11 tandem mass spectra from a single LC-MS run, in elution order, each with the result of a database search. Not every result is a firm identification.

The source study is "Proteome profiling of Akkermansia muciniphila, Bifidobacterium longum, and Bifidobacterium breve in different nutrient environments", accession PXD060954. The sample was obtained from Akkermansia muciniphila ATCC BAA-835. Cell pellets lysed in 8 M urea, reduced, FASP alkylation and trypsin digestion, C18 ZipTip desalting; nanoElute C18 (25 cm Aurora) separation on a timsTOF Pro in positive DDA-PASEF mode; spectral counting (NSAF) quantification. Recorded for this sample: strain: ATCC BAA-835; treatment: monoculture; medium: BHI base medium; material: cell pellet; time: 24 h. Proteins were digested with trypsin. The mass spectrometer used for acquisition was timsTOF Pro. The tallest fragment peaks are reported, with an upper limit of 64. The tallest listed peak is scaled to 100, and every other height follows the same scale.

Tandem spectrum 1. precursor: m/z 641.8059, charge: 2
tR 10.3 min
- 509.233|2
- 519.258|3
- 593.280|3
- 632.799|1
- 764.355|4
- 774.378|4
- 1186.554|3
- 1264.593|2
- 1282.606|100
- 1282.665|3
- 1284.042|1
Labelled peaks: 1282.606: p, 764.355: b8, 774.378: y8, 519.258: y5, 593.280: y12++, 509.233: b5, 632.799: p-H2O++
Top candidate: PPNAEPSAPGSMK (prob. 90%)

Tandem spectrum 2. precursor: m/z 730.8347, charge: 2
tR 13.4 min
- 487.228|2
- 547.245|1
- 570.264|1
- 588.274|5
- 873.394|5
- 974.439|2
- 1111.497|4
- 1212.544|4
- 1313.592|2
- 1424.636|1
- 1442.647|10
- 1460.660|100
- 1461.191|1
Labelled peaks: 1460.660: p, 588.274: b5, 873.394: y8, 1212.544: y11, 1111.497: y10, 974.439: y9, 487.228: b4, 1313.592: y12, 570.264: b5-H2O, 547.245: y10-H2O++
Top candidate: FTTHTPEEAGNEK (prob. 90%)

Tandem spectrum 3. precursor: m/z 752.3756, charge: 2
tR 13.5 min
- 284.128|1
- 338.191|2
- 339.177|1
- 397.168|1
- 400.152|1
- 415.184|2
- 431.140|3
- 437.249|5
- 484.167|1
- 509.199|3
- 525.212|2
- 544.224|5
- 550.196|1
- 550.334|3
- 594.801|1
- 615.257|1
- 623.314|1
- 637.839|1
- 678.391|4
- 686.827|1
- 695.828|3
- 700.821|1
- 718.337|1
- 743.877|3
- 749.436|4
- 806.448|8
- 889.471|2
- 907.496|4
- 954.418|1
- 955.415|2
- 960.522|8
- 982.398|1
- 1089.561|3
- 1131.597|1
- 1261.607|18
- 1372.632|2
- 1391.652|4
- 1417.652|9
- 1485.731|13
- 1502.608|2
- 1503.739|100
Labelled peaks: 1503.739: p, 1261.607: y12, 960.522: y9, 806.448: y7, 437.249: y3, 544.224: b5, 678.391: y5, 749.436: y6, 695.828: y13++, 550.334: y4, 431.140: int EGDE, 1089.561: y10, 415.184: b4, 1372.632: y13-H2O, 889.471: y8, 615.257: b6, 686.827: y13-H2O++, 954.418: b10, 397.168: b4-H2O
Top candidate: LEGDEAT[Dehydrated]GAQIVYR (prob. 85%)

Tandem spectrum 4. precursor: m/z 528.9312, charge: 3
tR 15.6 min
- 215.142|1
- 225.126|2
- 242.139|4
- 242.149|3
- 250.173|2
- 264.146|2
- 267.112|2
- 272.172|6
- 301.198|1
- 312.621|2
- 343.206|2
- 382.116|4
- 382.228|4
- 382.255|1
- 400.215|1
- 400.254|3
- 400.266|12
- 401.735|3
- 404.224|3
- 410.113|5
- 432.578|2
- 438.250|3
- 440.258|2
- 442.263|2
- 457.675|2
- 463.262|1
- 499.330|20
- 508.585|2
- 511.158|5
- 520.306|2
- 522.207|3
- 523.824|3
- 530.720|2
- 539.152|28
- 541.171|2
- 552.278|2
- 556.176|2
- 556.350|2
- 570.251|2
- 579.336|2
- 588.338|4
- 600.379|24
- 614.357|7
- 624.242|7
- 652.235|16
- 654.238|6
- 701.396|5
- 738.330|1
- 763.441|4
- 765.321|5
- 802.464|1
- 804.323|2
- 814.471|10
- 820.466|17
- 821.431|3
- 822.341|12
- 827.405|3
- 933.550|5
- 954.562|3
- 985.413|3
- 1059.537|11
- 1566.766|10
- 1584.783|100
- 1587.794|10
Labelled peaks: 1584.783: p, 539.152: b4, 600.379: y5, 499.330: y4, 820.466: y7, 652.235: b5, 822.341: b7, 400.266: y3, 624.242: a5, 272.172: y2, 765.321: b6, 511.158: a4, 933.550: y8, 410.113: b3, 382.228: y6++, 382.116: a3, 763.441: y6, 588.338: y10++, 985.413: b8, 438.250: y11+++, 523.824: y9++, 401.735: y7-H2O++, 579.336: y10-H2O++, 250.173: y4++, 804.323: b7-H2O, 802.464: y7-H2O, 382.255: y3-H2O
Top candidate: C[Pyro-carbamidomethyl]EHEILGYTVKPR (prob. 70%)

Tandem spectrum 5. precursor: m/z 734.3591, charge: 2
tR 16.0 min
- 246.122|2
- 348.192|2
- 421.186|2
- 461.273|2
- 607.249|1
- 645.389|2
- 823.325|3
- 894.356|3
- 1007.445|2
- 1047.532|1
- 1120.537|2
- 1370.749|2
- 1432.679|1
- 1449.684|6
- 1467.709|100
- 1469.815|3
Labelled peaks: nothing assigned
Top candidate: no reliable match

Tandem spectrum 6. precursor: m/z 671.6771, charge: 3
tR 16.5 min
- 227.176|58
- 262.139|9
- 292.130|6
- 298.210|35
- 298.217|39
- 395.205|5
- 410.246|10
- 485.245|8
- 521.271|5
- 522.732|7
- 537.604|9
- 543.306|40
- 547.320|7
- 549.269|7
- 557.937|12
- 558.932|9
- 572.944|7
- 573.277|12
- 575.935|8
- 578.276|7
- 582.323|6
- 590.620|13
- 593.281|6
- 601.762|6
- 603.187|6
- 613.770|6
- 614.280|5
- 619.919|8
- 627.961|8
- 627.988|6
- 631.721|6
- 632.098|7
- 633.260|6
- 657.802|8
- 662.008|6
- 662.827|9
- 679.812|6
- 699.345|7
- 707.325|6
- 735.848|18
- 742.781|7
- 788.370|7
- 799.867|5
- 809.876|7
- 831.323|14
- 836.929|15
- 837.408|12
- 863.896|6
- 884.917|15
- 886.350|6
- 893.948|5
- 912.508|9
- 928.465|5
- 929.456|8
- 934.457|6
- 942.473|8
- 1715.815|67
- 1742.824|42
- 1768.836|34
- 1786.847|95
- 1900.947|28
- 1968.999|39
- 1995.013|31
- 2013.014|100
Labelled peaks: nothing assigned
Top candidate: unassigned

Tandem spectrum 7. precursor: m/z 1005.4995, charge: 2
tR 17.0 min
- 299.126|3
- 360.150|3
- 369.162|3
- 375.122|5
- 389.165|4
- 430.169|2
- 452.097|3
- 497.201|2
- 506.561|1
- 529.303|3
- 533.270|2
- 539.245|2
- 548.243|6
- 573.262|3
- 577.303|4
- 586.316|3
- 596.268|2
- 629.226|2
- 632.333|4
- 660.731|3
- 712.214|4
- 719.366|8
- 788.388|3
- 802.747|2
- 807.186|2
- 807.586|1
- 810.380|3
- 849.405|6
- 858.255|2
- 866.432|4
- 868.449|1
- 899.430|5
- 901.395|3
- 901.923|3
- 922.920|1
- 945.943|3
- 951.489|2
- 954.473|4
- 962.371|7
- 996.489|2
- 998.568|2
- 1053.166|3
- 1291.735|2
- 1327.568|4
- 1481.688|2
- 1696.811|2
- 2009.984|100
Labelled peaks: 2009.984: p, 719.366: y7, 849.405: y8-NH3, 632.333: y6, 866.432: y8, 586.316: b6, 529.303: b5, 996.489: p-H2O++, 1481.688: y16
Top candidate: LTVNTGNSGGGSVFSGTLEGR (prob. 90%)

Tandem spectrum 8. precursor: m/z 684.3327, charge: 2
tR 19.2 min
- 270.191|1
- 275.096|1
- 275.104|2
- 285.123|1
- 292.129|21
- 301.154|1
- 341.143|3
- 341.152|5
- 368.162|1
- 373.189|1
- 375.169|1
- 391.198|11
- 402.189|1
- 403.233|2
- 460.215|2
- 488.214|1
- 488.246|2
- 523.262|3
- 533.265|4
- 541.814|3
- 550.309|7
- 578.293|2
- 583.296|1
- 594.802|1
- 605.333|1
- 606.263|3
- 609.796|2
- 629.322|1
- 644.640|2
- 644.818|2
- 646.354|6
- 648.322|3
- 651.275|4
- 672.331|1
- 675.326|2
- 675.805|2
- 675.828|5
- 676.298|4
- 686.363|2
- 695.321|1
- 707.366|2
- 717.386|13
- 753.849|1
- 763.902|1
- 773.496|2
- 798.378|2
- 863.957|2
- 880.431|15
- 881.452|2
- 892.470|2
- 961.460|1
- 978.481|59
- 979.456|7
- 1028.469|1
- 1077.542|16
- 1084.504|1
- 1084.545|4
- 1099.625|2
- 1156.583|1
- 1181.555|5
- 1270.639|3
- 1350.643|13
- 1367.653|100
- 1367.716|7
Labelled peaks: 1367.653: p, 717.386: y6, 646.354: y5, 675.828: p-NH3++, 533.265: y4, 1084.545: y9, 651.275: b6, 341.143: b4, 675.326: p-H2O++, 578.293: y10++, 460.215: a5, 629.322: y5-NH3, 488.214: b5
Top candidate: PDAGFYALQTER (prob. 90%)

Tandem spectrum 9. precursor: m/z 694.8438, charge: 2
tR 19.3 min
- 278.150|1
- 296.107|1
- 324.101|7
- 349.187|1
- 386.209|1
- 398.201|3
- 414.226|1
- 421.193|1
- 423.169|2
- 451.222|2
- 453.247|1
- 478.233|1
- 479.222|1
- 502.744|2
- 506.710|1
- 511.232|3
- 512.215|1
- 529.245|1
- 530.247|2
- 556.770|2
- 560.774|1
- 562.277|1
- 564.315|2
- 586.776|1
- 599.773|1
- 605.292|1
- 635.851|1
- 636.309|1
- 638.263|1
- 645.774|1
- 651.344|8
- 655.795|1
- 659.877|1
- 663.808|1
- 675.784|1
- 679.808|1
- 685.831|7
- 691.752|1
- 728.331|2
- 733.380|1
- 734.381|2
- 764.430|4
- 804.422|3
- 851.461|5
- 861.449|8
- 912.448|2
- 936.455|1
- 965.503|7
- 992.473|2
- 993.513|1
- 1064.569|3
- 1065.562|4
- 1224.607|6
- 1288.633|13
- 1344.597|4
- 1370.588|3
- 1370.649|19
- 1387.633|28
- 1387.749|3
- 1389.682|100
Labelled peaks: 651.344: y5, 324.101: b2, 965.503: y8, 685.831: p-NH3++, 1224.607: y10, 851.461: y7, 764.430: y6, 1064.569: y9, 564.315: y4, 423.169: b3, 296.107: a2
Top candidate: YC[Carbamidomethyl]VNSLSLEFR isolated at M+1 (prob. 90%)

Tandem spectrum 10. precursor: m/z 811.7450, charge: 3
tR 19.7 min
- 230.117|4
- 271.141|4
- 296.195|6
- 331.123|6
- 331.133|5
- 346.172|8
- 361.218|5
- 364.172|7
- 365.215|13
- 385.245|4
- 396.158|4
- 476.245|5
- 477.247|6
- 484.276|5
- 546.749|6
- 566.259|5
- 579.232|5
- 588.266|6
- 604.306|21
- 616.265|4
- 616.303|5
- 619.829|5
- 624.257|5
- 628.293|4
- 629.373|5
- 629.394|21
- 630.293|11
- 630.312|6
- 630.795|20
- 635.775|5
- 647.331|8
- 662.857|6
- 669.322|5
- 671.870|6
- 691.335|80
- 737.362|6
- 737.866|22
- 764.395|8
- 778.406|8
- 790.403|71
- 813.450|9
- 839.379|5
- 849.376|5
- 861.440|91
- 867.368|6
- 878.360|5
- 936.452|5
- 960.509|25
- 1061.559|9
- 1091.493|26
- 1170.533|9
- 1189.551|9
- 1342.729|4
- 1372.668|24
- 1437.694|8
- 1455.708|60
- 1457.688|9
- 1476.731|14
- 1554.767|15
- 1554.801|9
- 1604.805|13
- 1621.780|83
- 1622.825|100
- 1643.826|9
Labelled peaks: 861.440: y8, 691.335: y6, 790.403: y7, 1455.708: b15-H2O, 1091.493: b11, 960.509: y9, 1372.668: b14, 604.306: y5, 1554.767: b16-H2O, 365.215: int IT[Dehydrated]PA, 1643.826: b17, 1061.559: y10, 1170.533: b12-H2O, 346.172: y6++, 671.870: y13++, 331.123: int SQD, 662.857: y13-H2O++, 361.218: y3, 878.360: b9-NH3, 476.245: y4, 1342.729: y13, 385.245: int ALTV, 230.117: y4-NH3++
Top candidate: AYQTDGGTTIT[Dehydrated]PALTVAVSQDVSR (prob. 15%); alternatively AYQTDGGT[Dehydrated]TITPALTVAVSQDVSR (prob. 10%); alternatively AYQTDGGTT[Dehydrated]ITPALTVAVSQDVSR (prob. 10%)
Too few site-determining ions to place the modification firmly.

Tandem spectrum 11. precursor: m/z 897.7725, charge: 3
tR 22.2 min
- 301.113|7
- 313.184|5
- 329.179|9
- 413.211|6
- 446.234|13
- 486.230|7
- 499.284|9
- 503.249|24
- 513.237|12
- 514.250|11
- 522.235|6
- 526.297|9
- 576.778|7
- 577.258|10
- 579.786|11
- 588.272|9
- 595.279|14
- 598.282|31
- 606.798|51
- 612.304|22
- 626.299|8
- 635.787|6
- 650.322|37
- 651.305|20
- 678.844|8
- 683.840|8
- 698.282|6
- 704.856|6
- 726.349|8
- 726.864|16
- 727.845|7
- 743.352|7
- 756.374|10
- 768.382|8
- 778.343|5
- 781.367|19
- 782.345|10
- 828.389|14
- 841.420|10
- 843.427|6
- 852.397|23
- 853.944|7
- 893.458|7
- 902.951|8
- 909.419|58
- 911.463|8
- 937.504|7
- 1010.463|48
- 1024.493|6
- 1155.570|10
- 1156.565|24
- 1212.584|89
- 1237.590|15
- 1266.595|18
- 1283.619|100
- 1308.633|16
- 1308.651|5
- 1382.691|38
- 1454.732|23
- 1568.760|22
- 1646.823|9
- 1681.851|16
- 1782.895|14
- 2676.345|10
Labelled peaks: 1283.619: b14, 1212.584: b13, 909.419: y10, 1010.463: y11, 1382.691: b15, 650.322: y7, 1156.565: b12 13C, 503.249: y6, 852.397: y9, 612.304: b6, 781.367: y8, 1266.595: b14-NH3, 1308.633: y15, 1237.590: y14, 595.279: b6-NH3, 446.234: y5, 1155.570: b12, 329.179: int GTGI, 768.382: y18++, 726.349: b7, 486.230: y6-NH3, 313.184: b3
Top candidate: IQANNANTGTGIGAVAGGLTGAMFGGGNAK isolated at M+1 (prob. 15%); alternatively IQANNAN[Deamidated]TGTGIGAVAGGLTGAMFGGGNAK (prob. 15%)
The extra dalton could be deamidation or an isotope peak.